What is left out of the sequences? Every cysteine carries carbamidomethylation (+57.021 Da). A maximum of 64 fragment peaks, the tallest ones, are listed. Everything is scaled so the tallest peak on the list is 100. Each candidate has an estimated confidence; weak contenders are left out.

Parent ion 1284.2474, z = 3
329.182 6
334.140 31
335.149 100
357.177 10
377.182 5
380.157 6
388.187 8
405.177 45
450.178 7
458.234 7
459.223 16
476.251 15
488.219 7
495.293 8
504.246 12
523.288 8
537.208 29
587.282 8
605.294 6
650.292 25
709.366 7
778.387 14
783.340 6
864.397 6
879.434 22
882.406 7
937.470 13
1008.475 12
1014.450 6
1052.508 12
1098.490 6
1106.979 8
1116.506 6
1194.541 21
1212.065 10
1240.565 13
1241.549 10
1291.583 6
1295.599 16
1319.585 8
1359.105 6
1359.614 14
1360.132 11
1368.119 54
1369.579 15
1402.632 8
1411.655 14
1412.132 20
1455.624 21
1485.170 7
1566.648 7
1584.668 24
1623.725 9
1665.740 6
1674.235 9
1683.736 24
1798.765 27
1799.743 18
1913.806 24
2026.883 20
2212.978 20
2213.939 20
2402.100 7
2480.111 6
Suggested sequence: FGEAVTGGYFSPGTGPIWLDDVECTGEETKLSDCR
ID confidence: 99%
Modified residues: only the fixed ones | Molecular formula: C167H248N42O59S2 | Theoretical neutral mass: 3849.7138 Da | Matched intensity: 79% | Bond coverage: 26 of 34 | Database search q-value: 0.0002 | From protein: SRCR domain-containing protein (DPMN_026702, A0A9D4LTW9) | Position in protein: 244-278
Peaks accounted for: [(335.149, "y2 +CR"), (450.178, "y3 +D"), (537.208, "y4 +S"), (650.292, "y5 +L"), (778.387, "y6 +K"), (879.434, "y7 +T"), (1008.475, "y8 +E"), (1194.541, "y10 +GE"), (1295.599, "y11 +T"), (1455.624, "y12 +C"), (1584.668, "y13 +E"), (1683.736, "y14 +V"), (1798.765, "y15 +D"), (1913.806, "y16 +D"), (2026.883, "y17 +L"), (2212.978, "y18 +W"), (1106.979, "y18²⁺"), (1212.065, "y20²⁺ +PI"), (2480.111, "y21 +G"), (1240.565, "y21²⁺"), (1319.585, "y23²⁺ +GT"), (1368.119, "y24²⁺ +P"), (1411.655, "y25²⁺ +S"), (1485.170, "y26²⁺ +F"), (1623.725, "y29²⁺ +GGY"), (1674.235, "y30²⁺ +T"), (334.140, "b3 +FGE"), (405.177, "b4 +A"), (504.246, "b5 +V"), (605.294, "b6 +T"), (882.406, "b9 +GGY"), (1116.506, "b11 +FS"), (1566.648, "y13-H2O"), (1665.740, "y14-H2O"), (1359.105, "y24-H2O²⁺"), (1359.614, "y24-NH3²⁺"), (1402.632, "y25-H2O²⁺"), (587.282, "b6-H2O"), (864.397, "b9-H2O"), (1098.490, "b11-H2O"), (377.182, "a4"), (476.251, "a5"), (329.182, "int AVTG"), (357.177, "int GEAV"), (523.288, "int PGTGPI")]

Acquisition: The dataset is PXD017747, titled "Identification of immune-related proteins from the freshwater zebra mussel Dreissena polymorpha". The sample is from Dreissena polymorpha. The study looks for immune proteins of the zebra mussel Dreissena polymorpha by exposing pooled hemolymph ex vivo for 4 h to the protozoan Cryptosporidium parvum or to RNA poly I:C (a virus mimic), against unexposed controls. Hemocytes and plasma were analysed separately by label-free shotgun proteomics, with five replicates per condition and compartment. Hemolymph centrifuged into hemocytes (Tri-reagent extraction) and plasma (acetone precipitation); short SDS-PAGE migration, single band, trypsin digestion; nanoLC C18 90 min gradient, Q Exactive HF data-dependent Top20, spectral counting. The peptides result from digestion with trypsin. Spectra were acquired on Q Exactive HF.